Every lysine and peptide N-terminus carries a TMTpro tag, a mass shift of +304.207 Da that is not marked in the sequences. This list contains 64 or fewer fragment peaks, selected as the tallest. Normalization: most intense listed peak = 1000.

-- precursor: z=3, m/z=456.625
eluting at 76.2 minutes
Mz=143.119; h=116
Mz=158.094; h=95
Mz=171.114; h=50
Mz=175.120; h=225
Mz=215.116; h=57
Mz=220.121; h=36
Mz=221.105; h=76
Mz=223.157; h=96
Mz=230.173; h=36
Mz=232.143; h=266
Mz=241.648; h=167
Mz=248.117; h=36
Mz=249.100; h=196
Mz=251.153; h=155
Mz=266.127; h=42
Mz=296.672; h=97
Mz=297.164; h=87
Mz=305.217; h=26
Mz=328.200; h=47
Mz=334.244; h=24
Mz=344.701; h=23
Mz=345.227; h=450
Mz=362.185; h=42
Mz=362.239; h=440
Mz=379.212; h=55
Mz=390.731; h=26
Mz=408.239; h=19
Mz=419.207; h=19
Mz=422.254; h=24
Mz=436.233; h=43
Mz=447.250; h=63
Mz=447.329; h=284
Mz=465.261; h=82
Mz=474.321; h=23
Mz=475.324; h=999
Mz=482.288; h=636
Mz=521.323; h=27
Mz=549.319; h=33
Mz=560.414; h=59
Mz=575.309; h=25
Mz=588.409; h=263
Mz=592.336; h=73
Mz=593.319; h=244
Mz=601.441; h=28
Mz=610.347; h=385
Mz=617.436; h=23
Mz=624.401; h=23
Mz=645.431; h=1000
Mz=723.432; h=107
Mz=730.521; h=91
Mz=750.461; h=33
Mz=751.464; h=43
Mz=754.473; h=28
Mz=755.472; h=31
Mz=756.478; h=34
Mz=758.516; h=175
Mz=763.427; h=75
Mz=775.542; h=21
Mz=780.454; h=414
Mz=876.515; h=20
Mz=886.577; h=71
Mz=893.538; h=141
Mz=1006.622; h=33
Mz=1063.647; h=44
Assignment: GLLGLQHLGR - 0.99
Mods: only the fixed ones
Theoretical neutral mass: 1366.8370 Da
Bonds covered: 9 of 9
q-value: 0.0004
Taxon: Mus musculus
Observed mass: 1366.853 Da
Order taken from the database: none
Peak identities: int LG-CO = 143.12 | y1-NH3 = 158.09 | int LG = 171.11 | y1 = 175.12 | y2-NH3 = 215.12 | int HL-CO = 223.16 | y2 = 232.14 | y4^2 = 241.65 | int HL = 251.15 | int QH = 266.13 | y5-NH3^2 = 297.16 | cleaved tag = 305.22 | y3-NH3 = 328.20 | a1 = 334.24 | y3 = 345.23 | b1 = 362.24 | int LQH = 379.21 | y7^2 = 390.73 | int GLQH = 436.23 | a2 = 447.33 | y4-NH3 = 465.26 | b2 = 475.32 | y4 = 482.29 | a3 = 560.41 | b3 = 588.41 | y5-NH3 = 593.32 | y5 = 610.35 | a4 = 617.44 | b4 = 645.43 | y6 = 723.43 | a5 = 730.52 | b5 = 758.52 | y7-NH3 = 763.43 | y7 = 780.45 | y8-NH3 = 876.52 | b6 = 886.58 | y8 = 893.54 | y9 = 1006.62

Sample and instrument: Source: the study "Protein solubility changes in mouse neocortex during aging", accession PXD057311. Taxonomy: Mus musculus. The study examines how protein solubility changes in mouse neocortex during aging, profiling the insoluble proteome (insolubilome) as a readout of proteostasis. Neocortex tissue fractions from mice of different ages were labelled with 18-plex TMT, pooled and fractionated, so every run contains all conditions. Sample details: run type: fraction series; material: neocortex; fraction: basic pH fraction 30. Digestion of the proteins employed trypsin. Instrument = Orbitrap Exploris 480; fragmentation = HCD.